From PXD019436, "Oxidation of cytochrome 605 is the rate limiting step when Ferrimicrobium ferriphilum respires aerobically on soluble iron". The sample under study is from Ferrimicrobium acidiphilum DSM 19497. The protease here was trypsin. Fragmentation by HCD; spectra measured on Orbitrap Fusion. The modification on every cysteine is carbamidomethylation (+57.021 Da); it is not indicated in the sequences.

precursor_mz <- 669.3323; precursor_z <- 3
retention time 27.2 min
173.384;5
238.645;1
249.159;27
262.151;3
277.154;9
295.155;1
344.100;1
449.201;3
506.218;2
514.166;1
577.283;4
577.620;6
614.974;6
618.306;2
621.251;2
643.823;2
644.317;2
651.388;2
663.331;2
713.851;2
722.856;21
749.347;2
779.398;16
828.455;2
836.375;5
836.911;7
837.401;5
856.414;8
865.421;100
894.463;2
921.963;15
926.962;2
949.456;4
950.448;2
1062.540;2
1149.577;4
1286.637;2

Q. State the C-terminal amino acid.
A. R, that is, arginine.

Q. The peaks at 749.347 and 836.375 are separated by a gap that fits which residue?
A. A residue mass of 87.032, that of serine (S), matches the observed gap of 87.028.

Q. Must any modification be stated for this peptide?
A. None.

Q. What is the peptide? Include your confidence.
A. YLGDIGTHSLLSKDDESR - 0.99

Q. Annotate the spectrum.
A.
249.159,a2
262.151,y2
277.154,b2
449.201,b4
506.218,y4
577.283,y16+++
577.620,y16+++ 13C
614.974,y17+++
621.251,y5
643.823,y11++
663.331,p-H2O+++
713.851,y13-H2O++
722.856,y13++
749.347,y6
779.398,y14++
836.375,y7
836.911,y15++
856.414,y16-H2O++
865.421,y16++
921.963,y17++
949.456,y8
1062.540,y9
1149.577,y10
1286.637,y11